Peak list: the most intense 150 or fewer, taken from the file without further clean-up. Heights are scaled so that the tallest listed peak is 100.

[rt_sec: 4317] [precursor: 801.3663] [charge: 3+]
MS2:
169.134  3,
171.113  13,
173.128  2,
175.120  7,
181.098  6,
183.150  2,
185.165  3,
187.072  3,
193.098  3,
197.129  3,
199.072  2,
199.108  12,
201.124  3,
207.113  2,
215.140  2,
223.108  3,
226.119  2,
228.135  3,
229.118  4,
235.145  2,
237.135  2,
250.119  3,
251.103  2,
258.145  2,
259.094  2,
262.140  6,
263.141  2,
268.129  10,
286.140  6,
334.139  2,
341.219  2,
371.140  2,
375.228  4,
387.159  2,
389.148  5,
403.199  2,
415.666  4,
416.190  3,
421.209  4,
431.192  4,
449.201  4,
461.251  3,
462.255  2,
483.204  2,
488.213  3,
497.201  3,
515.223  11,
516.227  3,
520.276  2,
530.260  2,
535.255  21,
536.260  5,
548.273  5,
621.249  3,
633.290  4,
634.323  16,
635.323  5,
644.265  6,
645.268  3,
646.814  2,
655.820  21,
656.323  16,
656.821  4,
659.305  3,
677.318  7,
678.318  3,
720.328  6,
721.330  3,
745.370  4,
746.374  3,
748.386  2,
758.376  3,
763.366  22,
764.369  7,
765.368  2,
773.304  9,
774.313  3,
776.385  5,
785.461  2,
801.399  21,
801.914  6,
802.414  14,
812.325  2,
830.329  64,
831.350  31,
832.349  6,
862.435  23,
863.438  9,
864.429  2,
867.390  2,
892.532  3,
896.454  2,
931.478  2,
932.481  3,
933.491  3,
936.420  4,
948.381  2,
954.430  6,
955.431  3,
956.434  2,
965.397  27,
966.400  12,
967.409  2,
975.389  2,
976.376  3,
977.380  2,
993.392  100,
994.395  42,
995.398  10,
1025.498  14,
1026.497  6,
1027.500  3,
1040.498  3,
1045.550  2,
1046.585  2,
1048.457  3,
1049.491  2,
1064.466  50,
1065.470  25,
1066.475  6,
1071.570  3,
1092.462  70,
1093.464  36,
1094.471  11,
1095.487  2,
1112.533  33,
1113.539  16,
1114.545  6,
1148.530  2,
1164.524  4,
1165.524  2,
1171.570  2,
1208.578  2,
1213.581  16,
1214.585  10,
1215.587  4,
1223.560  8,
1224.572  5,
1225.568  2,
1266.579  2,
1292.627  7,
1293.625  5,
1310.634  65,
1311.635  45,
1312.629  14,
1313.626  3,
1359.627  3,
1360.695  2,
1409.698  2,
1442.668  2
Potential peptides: {"RNEDEEGYVPTSYVEVC(cam)LDK": "99%"}
PTMs: carbamidomethylation on C17 | Error: +1.1 ppm | Intensity explained: 79% | Bonds covered: 15 of 19 | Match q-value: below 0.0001 | Protein's organism: Homo sapiens | Observed mass: 2401.077 Da
Peak labels:
169.13 → int(VP-CO)
171.11 → int(PT-CO)
181.10 → int(PT-H2O)
187.07 → int(EG)
197.13 → int(VP)
199.11 → int(PT)
201.12 → int(VE-CO)
223.11 → int(SY-CO)
229.12 → int(VE)
235.15 → int(YV-CO)
251.10 → int(SY)
259.09 → int(EE)
262.14 → y_2
263.14 → int(YV)
268.13 → y_4 2+
286.14 → int(PTS)
371.14 → int(EVC(cam)-H2O)
375.23 → y_3
387.16 → b_6 2+
389.15 → int(EVC(cam))
415.67 → b_7 2+
449.20 → int(EGYV)
497.20 → b_8 2+
515.22 → b_4
516.23 → b_4 isotope
535.26 → y_4
536.26 → y_4 isotope
548.27 → int(PTSYV)
634.32 → y_5
635.32 → y_5 isotope
644.27 → b_5
645.27 → b_5 isotope
646.81 → y_11-H2O 2+
655.82 → y_11 2+
656.32 → y_11 2+ isotope
656.82 → y_11 2+ 2nd isotope
677.32 → int(PTSYVE)
678.32 → int(PTSYVE) isotope
763.37 → y_6
764.37 → y_6 isotope
765.37 → y_6 2nd isotope
773.30 → b_6
774.31 → b_6 isotope
812.33 → b_7-H2O
830.33 → b_7
862.44 → y_7
863.44 → y_7 isotope
965.40 → a_8
966.40 → a_8 isotope
967.41 → a_8 2nd isotope
975.39 → b_8-H2O
976.38 → b_8-NH3
977.38 → b_8-NH3 isotope
993.39 → b_8
994.40 → b_8 isotope
995.40 → b_8 2nd isotope
1025.50 → y_8
1026.50 → y_8 isotope
1027.50 → y_8 2nd isotope
1064.47 → a_9
1065.47 → a_9 isotope
1066.48 → a_9 2nd isotope
1092.46 → b_9
1093.46 → b_9 isotope
1094.47 → b_9 2nd isotope
1112.53 → y_9
1113.54 → y_9 isotope
1114.55 → y_9 2nd isotope
1213.58 → y_10
1214.59 → y_10 isotope
1215.59 → y_10 2nd isotope
1292.63 → y_11-H2O
1293.63 → y_11-H2O isotope
1310.63 → y_11
1311.64 → y_11 isotope
1312.63 → y_11 2nd isotope
1313.63 → y_11 3rd isotope
1409.70 → y_12

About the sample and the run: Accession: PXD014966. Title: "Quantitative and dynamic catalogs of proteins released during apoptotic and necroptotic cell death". The sample under study is from Homo sapiens. Sample conditions: time: 7 h; method: label-free. Protein cleavage by trypsin. Fragmentation was done with HCD.